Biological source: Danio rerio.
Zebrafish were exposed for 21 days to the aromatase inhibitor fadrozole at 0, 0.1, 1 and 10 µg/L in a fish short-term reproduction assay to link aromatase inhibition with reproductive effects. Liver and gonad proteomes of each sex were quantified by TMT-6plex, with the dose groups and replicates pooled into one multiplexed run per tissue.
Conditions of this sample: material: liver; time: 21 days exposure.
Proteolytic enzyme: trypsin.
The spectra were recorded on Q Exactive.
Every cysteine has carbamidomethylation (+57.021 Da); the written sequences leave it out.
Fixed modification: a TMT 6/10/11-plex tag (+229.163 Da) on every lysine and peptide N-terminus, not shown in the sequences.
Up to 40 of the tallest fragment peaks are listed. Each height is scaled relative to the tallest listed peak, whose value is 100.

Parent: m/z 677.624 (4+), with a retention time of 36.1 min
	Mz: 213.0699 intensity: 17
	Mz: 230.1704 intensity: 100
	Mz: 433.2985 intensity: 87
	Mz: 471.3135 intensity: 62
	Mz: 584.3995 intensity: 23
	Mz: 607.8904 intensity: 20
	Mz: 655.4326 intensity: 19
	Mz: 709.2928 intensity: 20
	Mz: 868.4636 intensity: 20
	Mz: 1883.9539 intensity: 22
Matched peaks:
- y2 +GK, 433.2985
- b2 +LQ, 471.3135
- b3 +I, 584.3995
- b4 +A, 655.4326
- b11++, 868.4636
- tag ion, 230.1704
Candidate peptides: {"LQIASDENYKDPSNLQGK": "90%"}
PTMs: only the fixed ones; Molecular formula: C110[13C]12H198N27[15N]3O38; Monoisotopic mass: 2706.4797 Da; Intensity explained: 80%; Observed mass: 2706.467 Da; Residues the ladder does not order: L1-Q2, S5-D11, P12-Q16, G17-K18